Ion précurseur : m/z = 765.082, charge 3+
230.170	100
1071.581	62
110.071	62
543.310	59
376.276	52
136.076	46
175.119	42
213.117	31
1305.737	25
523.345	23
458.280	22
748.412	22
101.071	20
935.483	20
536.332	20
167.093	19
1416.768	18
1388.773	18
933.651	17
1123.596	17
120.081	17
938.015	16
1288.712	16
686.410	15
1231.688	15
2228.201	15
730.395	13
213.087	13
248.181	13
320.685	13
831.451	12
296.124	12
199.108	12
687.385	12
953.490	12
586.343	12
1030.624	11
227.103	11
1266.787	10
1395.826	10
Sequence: [TMT6plex]-GQAGPPESLGVPTAQEASVLR (0.90)
Mods: a TMT 6/10/11-plex tag on the N-terminus; Chemical formula: C96[13C]4H166N27[15N]O33; Theoretical neutral mass: 2292.2277 Da; Bond coverage: 5 of 20; Protein match: Nuclear receptor corepressor 2 (NCOR2, Q9Y618); Measured neutral mass: 2292.224 Da
Labelled peaks: y1 at 175.119, y10 at 1071.581, b4 at 543.310, b8 at 953.490, b10 at 1123.596, b8-H2O at 935.483, Q immonium at 101.071, intact tag at 230.170

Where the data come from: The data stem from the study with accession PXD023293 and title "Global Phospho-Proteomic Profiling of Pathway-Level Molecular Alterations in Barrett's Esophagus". Sample origin: Homo sapiens. Sample details: material: esophageal biopsy; multiplexed: Barrett's esophagus, paired adjacent normal and non-Barrett's control biopsies. Peptides were produced with trypsin as the protease. The spectra were recorded on Q Exactive HF-X. The software merged each recognised isotope cluster into one peak at charge 1.